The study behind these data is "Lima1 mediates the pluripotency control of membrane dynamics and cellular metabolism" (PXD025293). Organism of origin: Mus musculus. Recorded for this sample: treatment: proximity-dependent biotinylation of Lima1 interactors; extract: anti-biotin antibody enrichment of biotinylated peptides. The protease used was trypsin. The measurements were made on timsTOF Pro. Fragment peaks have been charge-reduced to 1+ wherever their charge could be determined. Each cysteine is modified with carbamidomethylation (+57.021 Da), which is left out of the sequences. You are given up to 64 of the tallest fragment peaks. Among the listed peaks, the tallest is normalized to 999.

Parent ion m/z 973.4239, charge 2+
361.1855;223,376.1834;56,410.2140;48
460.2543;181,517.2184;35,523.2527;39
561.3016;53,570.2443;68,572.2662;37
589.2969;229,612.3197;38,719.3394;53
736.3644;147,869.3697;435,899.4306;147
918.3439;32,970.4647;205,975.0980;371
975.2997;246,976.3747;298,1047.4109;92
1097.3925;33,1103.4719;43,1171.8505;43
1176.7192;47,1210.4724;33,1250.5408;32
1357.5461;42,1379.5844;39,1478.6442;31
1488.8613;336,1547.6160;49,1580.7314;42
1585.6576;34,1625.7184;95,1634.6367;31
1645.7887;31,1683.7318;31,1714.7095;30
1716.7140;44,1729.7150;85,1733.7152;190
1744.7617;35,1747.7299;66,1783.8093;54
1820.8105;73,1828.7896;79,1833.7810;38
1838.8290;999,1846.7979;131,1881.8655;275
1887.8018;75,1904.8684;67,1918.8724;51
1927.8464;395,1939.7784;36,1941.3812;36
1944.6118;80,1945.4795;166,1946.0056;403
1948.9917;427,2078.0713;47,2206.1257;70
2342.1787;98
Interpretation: NVFVEFYAPW[Dioxidation]CGHCK
Posterior probability: 35%
Competing matches: none
Precursor neutral mass: 1944.833 Da
Fragment annotation:
| m/z | ion |
|---|---|
| 361.1855 | b3 |
| 376.1834 | int. FVE |
| 460.2543 | b4 |
| 523.2527 | int. FVEF |
| 561.3016 | a5 |
| 572.2662 | b5-NH3 |
| 589.2969 | b5 |
| 719.3394 | b6-NH3 |
| 736.3644 | b6 |
| 899.4306 | b7 |
| 970.4647 | b8 |
| 976.3747 | y7 |
| 1047.4109 | y8 |
| 1210.4724 | y9 |
| 1357.5461 | y10 |
| 1585.6576 | y12 |
| 1714.7095 | y13-H2O |